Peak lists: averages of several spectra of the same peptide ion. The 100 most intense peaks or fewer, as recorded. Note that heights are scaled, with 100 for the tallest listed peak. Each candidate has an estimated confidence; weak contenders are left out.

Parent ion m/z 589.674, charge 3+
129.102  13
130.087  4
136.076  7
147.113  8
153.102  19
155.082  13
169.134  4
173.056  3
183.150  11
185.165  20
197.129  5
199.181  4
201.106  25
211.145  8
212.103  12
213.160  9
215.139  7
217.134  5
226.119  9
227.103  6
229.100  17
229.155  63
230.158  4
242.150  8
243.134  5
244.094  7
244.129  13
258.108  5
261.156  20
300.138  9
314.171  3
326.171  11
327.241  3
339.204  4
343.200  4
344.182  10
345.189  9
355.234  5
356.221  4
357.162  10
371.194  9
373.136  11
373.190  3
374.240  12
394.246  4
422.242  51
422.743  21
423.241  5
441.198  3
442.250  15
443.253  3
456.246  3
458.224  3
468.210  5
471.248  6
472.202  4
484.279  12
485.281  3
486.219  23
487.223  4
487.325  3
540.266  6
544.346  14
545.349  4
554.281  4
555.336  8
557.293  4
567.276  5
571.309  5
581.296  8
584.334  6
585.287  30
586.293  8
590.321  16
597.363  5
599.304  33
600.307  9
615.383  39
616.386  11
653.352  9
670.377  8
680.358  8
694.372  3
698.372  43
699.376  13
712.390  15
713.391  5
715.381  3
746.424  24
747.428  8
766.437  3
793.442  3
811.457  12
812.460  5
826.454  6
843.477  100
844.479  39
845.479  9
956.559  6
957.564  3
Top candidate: IVDGAELLIPMAGLINK
Estimated confidence: near certain, 99%
Calculated mass: 1766.0012 Da | Explained intensity: 64% | Bonds covered: 13 of 16 | Residues whose order the peaks leave open: I1-V2, D3-A5
Fragment assignments: 129.102 [y1-H2O]; 130.087 [y1-NH3]; 147.113 [y1]; 173.056 [DG internal]; 183.150 [IP-CO internal]; 185.165 [a2]; 201.106 [PM-CO internal]; 211.145 [IP internal]; 213.160 [b2]; 215.139 [EL-CO internal]; 229.100 [PM internal]; 242.150 [AGL internal]; 243.134 [EL internal]; 244.094 [DGA internal]; 244.129 [y2-NH3]; 258.108 [GAE internal]; 261.156 [y2]; 300.138 [PMA internal]; 314.171 [AEL internal]; 355.234 [AGLI internal]; 356.221 [ELL internal]; 357.162 [PMAG internal]; 371.194 [GAEL internal]; 373.136 [DGAE internal]; 373.190 [MAGL internal]; 374.240 [y3]; 422.242 [y8++]; 422.743 [y8++ isotope]; 423.241 [y8++ 2nd isotope]; 456.246 [b5]; 487.325 [y4]; 544.346 [y5]; 545.349 [y5 isotope]; 557.293 [a6]; 567.276 [b6-H2O]; 585.287 [b6]; 586.293 [b6 isotope]; 615.383 [y6]; 616.386 [y6 isotope]; 670.377 [a7]; 680.358 [b7-H2O]; 698.372 [b7]; 699.376 [b7 isotope]; 746.424 [y7]; 747.428 [y7 isotope]; 793.442 [b8-H2O]; 811.457 [b8]; 812.460 [b8 isotope]; 826.454 [y8-NH3]; 843.477 [y8]; 844.479 [y8 isotope]; 845.479 [y8 2nd isotope]; 956.559 [y9]; 957.564 [y9 isotope]

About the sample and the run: The analysed material came from Escherichia coli. Fragmented by HCD.